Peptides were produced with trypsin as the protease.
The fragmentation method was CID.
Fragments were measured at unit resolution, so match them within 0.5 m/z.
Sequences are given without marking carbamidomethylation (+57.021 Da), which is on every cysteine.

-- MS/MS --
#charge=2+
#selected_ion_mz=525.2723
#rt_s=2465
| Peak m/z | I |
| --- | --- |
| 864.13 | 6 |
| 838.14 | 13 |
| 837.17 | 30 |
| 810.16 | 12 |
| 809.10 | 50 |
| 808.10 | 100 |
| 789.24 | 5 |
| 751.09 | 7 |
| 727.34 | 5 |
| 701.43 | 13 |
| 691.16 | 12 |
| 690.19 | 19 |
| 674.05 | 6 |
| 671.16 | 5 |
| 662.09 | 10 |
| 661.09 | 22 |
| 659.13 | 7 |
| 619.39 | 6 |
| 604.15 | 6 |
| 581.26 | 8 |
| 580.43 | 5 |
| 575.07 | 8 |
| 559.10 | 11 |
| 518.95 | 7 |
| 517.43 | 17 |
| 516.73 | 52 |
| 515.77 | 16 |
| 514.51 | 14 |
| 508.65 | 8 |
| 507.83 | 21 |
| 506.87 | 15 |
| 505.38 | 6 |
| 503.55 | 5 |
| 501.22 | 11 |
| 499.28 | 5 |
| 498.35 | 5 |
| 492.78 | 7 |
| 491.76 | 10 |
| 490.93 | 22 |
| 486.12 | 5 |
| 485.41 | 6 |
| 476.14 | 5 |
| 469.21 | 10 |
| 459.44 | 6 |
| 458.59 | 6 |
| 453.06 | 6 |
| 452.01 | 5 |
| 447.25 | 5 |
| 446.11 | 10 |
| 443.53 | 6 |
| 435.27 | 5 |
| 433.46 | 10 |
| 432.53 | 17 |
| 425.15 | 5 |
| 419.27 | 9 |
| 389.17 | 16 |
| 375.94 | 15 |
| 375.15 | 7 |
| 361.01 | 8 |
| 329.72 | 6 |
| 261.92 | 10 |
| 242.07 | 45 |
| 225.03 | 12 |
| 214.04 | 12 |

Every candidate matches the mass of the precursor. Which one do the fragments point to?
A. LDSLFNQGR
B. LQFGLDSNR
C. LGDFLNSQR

The answer is LQFGLDSNR, option B.

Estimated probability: 99%
Ions assigned: 214.04 -> a2, 225.03 -> b2-NH3, 242.07 -> b2, 361.01 -> a3, 375.94 -> y3, 389.17 -> b3, 446.11 -> b4, 490.93 -> y4, 559.10 -> b5, 604.15 -> y5, 661.09 -> y6, 662.09 -> y6 M+1, 674.05 -> b6, 808.10 -> y7, 809.10 -> y7 M+1